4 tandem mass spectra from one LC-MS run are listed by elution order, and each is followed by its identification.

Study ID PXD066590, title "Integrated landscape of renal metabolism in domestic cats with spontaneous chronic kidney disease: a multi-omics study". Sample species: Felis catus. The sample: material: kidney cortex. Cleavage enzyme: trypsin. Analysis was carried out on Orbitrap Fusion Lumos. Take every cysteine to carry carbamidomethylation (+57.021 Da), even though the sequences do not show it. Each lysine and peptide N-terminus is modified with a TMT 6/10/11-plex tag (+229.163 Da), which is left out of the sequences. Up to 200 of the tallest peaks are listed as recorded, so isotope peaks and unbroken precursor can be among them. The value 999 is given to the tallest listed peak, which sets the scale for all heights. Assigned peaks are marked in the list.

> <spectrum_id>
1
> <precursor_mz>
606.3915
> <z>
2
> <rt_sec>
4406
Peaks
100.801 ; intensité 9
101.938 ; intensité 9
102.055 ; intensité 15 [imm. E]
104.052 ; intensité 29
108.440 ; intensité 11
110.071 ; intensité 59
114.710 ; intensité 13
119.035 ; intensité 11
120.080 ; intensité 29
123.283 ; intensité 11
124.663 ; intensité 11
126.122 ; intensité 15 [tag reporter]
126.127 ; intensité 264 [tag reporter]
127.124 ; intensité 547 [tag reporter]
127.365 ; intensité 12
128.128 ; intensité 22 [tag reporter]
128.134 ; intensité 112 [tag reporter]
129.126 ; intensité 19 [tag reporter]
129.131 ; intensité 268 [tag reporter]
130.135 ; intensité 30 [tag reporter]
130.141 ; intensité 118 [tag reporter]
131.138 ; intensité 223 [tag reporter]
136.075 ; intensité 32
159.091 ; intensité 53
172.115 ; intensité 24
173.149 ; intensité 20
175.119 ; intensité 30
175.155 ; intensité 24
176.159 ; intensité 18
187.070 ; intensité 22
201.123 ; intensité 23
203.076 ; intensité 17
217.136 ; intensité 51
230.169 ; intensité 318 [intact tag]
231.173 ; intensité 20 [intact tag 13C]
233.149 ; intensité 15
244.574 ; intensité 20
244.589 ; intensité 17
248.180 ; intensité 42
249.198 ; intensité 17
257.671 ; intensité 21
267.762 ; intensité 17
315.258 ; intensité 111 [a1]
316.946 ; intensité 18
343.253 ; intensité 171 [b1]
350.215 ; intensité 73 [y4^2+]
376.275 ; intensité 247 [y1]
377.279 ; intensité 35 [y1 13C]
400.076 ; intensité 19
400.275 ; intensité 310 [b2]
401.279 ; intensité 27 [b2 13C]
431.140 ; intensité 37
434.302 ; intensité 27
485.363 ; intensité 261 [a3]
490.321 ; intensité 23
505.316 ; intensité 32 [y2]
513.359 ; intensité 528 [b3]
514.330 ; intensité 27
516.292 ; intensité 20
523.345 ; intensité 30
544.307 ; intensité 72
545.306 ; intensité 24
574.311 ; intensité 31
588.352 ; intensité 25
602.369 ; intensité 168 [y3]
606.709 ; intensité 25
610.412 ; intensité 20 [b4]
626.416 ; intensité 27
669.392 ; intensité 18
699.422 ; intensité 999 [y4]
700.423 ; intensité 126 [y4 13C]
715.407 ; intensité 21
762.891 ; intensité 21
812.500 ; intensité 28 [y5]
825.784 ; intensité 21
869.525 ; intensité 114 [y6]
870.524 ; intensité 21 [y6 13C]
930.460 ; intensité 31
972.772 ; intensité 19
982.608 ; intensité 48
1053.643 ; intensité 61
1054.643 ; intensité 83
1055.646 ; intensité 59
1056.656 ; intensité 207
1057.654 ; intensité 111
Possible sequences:
1. LGLPPEK (0.99)
Modified residues: only the fixed ones
Calculated monoisotopic mass: 1210.7691 Da
Bond coverage: 6 of 6
Species: Felis catus
Neutral mass: 1210.768 Da
Order not fixed by the main ion series: none

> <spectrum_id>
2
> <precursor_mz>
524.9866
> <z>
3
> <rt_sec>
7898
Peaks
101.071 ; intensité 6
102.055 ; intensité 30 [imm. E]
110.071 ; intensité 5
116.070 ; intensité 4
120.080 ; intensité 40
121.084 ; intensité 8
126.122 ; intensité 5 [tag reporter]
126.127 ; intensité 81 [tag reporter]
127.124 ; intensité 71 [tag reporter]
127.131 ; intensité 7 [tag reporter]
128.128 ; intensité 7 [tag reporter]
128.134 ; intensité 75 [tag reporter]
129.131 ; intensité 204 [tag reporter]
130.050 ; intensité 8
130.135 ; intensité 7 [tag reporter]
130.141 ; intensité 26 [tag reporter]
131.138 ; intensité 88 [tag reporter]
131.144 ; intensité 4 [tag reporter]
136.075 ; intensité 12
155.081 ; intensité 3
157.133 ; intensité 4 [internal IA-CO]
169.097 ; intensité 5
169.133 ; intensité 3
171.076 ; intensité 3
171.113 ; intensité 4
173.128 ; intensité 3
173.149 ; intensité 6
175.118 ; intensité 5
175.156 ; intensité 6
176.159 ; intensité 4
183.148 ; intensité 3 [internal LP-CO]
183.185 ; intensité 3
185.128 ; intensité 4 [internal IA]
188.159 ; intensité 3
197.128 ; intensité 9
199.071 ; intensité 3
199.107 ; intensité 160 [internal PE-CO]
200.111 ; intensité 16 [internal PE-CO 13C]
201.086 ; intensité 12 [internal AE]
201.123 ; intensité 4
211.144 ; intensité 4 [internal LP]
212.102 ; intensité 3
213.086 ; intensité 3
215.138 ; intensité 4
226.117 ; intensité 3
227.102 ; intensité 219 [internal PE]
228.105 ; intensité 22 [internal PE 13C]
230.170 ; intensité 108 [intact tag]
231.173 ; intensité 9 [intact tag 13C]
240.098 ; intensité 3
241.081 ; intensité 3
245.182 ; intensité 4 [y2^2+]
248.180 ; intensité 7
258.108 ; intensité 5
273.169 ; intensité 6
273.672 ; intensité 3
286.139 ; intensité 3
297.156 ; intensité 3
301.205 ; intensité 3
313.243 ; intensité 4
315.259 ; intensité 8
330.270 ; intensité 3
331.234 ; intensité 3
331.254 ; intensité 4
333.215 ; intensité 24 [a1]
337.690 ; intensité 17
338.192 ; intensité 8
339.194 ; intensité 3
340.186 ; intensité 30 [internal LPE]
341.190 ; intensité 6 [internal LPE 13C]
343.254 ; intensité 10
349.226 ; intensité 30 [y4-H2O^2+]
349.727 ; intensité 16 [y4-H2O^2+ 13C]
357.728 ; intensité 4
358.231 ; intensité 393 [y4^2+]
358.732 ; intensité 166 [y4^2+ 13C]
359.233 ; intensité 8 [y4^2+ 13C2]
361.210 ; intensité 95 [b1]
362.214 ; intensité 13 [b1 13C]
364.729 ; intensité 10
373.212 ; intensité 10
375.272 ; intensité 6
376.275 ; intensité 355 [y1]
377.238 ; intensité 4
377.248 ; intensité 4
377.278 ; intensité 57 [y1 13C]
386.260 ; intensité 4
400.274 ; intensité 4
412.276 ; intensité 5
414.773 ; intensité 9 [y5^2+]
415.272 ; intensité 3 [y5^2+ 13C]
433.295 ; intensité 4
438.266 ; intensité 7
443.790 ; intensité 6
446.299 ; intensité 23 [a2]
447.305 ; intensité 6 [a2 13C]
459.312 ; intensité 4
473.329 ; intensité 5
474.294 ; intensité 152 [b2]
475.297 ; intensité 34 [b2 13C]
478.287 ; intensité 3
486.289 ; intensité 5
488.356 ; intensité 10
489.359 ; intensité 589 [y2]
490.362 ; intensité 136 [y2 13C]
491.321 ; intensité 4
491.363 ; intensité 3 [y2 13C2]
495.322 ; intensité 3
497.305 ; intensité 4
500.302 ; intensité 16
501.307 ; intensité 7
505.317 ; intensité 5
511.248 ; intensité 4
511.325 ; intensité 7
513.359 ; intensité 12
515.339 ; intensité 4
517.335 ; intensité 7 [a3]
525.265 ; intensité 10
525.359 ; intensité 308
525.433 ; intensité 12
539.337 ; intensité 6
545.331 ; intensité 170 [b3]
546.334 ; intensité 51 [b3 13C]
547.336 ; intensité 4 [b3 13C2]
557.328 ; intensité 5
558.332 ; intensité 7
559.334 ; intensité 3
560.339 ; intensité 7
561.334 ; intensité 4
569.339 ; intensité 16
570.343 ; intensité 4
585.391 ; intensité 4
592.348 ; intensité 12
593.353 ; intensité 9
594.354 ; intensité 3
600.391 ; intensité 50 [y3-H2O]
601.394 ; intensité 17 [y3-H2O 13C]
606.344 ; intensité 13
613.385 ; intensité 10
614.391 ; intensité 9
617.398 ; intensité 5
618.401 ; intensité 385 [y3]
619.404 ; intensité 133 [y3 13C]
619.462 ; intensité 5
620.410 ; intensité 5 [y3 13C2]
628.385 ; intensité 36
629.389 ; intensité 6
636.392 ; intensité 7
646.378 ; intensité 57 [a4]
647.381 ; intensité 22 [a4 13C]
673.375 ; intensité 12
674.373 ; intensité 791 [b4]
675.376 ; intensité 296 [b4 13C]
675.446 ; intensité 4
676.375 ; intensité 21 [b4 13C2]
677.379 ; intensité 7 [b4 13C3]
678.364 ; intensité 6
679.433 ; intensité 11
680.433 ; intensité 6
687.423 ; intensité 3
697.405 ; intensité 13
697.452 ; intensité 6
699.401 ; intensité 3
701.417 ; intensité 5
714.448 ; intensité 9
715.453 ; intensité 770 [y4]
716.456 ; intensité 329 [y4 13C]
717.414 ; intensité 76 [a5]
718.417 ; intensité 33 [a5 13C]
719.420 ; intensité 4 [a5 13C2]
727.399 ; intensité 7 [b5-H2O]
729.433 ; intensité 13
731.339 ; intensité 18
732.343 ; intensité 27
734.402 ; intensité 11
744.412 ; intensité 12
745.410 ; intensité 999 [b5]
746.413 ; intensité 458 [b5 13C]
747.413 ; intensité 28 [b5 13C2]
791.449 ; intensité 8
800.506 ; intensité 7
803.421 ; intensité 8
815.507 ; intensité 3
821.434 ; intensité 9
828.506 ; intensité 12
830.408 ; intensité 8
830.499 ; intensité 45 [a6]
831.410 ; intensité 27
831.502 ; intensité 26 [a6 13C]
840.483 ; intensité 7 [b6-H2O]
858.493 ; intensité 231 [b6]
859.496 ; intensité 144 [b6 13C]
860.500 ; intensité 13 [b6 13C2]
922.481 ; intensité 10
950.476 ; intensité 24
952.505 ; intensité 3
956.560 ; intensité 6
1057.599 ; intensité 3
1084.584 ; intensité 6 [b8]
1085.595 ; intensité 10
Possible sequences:
1. MIAEALPELK (0.99)
Modified residues: only the fixed ones
Calculated monoisotopic mass: 1571.9362 Da
Bond coverage: 9 of 9
Species: Felis catus
Neutral mass: 1571.938 Da
Order not fixed by the main ion series: none

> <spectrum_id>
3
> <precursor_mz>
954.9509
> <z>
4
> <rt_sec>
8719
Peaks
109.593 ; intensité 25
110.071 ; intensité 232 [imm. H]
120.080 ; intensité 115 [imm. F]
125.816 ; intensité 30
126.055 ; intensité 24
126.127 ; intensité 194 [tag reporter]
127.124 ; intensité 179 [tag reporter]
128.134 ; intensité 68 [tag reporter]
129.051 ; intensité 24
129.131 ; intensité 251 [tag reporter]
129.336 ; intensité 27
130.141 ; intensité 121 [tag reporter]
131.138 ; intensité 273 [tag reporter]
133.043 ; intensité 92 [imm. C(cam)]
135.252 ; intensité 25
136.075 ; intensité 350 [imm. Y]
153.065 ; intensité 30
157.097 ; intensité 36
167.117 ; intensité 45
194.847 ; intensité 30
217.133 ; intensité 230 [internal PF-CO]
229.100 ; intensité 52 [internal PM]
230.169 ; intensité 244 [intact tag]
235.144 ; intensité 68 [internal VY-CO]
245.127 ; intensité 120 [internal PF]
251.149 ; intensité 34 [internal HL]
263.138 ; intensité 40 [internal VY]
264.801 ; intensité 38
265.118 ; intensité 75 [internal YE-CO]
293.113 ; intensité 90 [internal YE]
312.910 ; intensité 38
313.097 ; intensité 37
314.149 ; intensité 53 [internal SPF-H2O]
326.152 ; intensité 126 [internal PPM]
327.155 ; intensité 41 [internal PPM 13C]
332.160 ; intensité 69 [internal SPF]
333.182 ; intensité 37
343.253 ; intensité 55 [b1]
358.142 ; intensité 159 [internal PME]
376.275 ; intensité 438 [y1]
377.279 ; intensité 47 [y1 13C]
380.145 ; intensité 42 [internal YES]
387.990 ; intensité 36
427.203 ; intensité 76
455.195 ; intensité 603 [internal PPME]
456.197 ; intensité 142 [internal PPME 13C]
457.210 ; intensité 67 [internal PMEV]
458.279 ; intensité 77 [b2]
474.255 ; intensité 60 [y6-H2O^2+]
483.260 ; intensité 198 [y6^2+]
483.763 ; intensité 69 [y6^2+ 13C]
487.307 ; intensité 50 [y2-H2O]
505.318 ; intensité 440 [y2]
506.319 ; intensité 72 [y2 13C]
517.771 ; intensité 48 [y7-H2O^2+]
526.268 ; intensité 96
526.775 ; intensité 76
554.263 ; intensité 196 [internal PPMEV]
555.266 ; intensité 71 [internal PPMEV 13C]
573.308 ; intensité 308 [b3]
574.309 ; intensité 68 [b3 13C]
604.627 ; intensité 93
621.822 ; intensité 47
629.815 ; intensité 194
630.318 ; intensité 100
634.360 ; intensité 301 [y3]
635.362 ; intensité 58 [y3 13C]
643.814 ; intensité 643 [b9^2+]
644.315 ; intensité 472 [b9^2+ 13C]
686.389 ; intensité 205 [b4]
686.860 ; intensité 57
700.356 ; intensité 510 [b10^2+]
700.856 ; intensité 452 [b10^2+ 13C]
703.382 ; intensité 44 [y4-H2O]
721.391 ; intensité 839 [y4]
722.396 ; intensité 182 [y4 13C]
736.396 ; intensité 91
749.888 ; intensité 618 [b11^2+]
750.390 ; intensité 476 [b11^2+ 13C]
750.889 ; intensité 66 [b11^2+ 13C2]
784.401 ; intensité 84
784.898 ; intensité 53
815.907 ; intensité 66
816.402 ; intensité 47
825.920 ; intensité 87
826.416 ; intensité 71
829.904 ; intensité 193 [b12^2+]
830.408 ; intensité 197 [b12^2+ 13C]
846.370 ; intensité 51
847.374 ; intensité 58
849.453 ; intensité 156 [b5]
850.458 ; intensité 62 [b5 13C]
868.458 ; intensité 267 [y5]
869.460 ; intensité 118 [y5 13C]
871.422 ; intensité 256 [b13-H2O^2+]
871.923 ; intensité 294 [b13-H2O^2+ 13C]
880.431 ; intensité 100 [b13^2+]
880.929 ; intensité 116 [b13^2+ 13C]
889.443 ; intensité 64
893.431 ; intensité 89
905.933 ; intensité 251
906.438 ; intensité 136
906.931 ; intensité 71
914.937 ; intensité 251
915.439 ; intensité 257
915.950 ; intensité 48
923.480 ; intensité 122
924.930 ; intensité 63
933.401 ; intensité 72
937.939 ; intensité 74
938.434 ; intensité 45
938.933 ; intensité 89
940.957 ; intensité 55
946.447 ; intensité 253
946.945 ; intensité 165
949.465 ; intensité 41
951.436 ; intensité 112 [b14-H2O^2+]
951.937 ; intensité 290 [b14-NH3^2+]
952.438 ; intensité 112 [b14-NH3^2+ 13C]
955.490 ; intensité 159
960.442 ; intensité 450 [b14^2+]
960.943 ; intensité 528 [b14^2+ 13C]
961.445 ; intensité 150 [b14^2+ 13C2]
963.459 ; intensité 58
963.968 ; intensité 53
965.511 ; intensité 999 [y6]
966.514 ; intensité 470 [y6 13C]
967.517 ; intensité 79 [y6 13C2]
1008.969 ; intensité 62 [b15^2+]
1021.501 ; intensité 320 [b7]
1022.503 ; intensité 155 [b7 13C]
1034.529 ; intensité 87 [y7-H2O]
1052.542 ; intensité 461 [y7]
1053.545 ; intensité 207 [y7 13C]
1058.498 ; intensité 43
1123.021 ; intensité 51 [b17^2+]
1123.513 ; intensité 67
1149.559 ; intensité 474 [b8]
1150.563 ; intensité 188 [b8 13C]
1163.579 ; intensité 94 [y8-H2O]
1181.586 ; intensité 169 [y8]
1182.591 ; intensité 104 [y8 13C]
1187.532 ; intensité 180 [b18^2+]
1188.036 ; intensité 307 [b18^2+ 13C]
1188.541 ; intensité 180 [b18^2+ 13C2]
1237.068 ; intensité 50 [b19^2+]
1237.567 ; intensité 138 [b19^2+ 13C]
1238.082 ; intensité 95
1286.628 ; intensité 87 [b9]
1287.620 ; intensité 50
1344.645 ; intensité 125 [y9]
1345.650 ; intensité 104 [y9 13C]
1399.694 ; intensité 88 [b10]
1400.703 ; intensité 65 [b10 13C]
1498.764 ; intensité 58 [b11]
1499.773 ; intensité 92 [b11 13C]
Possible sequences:
1. IDDIYGDQHLVCTCPPMEVYESPFSEEK (0.99)
Modified residues: only the fixed ones
Calculated monoisotopic mass: 3815.7774 Da
Bond coverage: 25 of 27
Species: Felis catus
Neutral mass: 3815.774 Da
Order not fixed by the main ion series: G6-D7, P16-M17

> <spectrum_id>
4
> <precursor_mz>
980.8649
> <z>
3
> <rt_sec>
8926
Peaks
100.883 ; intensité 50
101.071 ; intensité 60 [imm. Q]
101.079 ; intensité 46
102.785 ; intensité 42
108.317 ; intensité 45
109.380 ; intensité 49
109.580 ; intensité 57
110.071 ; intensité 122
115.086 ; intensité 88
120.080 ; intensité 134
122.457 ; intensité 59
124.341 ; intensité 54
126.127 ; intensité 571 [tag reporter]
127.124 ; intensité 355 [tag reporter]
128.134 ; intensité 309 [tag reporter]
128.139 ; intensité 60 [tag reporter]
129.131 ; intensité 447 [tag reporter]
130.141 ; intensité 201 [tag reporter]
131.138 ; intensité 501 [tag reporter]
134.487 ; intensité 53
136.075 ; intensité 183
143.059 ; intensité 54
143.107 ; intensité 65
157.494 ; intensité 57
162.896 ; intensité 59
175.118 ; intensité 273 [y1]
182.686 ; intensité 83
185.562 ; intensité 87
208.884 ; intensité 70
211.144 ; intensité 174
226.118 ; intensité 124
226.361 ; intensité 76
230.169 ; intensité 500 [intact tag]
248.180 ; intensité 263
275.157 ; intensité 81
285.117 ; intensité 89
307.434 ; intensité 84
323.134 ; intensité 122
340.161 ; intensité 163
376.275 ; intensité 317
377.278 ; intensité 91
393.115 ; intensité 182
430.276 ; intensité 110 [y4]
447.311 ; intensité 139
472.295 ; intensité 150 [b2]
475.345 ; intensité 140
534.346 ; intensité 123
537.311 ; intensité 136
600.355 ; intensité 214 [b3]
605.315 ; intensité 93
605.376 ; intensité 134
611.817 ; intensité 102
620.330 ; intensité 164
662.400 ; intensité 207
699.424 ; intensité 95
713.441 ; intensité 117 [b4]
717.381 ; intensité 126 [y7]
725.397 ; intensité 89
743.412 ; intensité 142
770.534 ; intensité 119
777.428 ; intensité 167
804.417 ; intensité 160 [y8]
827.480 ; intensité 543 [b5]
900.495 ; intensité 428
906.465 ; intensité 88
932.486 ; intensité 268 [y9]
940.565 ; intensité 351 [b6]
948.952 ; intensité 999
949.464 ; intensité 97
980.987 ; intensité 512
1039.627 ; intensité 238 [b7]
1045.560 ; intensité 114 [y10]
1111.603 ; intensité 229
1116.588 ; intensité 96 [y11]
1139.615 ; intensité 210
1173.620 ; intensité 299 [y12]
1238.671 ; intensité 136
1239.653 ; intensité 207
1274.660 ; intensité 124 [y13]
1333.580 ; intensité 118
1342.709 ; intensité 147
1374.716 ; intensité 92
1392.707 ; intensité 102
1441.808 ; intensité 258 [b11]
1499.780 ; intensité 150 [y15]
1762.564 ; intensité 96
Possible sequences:
1. LEQLNLVSLSDPQTGALQSASEVGVR (0.99)
Modified residues: only the fixed ones
Calculated monoisotopic mass: 2939.5767 Da
Bond coverage: 16 of 25
Species: Felis catus
Neutral mass: 2939.573 Da
Order not fixed by the main ion series: L1-E2, S8-D11, P12-Q13, A20-E22, V23-V25